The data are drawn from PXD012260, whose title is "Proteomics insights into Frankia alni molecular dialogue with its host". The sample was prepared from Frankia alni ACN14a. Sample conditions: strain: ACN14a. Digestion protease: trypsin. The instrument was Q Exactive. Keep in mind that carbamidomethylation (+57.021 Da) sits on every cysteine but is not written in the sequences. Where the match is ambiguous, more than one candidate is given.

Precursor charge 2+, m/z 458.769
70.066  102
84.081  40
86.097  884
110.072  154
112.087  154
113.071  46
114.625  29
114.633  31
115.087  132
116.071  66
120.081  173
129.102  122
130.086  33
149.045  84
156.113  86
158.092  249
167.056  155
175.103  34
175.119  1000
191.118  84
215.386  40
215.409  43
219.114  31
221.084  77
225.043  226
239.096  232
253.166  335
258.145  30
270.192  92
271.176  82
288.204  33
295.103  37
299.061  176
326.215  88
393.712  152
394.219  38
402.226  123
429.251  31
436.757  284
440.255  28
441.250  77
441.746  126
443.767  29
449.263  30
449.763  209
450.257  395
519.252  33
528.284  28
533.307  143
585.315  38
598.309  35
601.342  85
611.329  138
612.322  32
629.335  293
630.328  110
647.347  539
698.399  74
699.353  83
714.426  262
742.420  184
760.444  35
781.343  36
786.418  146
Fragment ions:
175.119 y(1)
288.204 y(2)
533.307 y(5)
647.347 y(6)
402.226 y(7)^2+
270.192 b(2)
441.250 b(4)
528.284 b(5)
629.335 b(6)
742.420 b(7)
158.092 y(1)-NH3
271.176 y(2)-NH3
630.328 y(6)-NH3
786.418 y(7)-NH3
393.712 y(7)-NH3^2+
253.166 b(2)-NH3
611.329 b(6)-H2O
601.342 a(6)
714.426 a(7)
449.763 p-H2O^2+
450.257 p-NH3^2+
86.097 immonium L/I
112.087 immonium R-NH3
Peptide: IRNGSTLR, probability 99%
Elemental formula: C37H69N15O12; Calculated mass: 915.5250 Da; Share of listed intensity explained: 64%; Bond coverage: 7 of 7; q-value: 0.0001; Source protein: Oxidoreductase (FRAAL3434, Q0RK80); Protein positions: 43-50; Organism: Frankia alni; Measured neutral mass: 915.523 Da; Order not shown by the fragments: none